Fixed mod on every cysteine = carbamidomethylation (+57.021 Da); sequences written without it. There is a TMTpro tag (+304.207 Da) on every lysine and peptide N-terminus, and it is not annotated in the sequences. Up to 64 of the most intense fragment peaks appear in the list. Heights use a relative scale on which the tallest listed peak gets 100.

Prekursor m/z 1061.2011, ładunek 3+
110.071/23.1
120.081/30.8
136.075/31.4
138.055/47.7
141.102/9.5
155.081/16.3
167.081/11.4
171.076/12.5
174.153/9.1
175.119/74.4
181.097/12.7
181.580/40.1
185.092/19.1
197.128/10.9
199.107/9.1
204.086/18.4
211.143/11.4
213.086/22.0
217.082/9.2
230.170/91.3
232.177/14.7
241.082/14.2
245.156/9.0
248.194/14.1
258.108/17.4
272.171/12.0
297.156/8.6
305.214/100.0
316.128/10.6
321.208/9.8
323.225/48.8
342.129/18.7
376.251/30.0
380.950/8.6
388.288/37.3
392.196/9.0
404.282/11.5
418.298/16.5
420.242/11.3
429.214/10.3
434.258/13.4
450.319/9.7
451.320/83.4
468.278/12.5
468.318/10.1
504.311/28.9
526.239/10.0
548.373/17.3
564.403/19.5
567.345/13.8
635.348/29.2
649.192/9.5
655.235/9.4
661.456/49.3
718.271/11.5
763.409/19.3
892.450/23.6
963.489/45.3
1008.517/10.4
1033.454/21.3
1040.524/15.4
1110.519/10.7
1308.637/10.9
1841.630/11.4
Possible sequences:
1. AQMQEAM(ox)TQEVSDVFSDTTTPIK (confidence 90%)
Molecular formula: C123[13C]14H223N29[15N]4O48S2; Mass error: -0.0 ppm; Explained intensity: 33%; Neutral mass: 3180.581 Da; Order taken from the database: T8-T20
Peaks accounted for: 120.08: F immonium, 305.21: whole tag, 376.25: b1, 451.32: y1, 504.31: b2, 564.40: y2, 635.35: b3, 661.46: y3, 763.41: b4, 892.45: b5, 963.49: b6, 1110.52: b7

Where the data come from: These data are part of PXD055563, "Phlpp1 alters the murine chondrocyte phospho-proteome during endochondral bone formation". Source organism: Mus musculus. Experimental condition: material: chondrocytes; extract: total protein (unenriched); fraction: 08. Proteolytic enzyme: trypsin. Spectra were acquired on Orbitrap Fusion Lumos.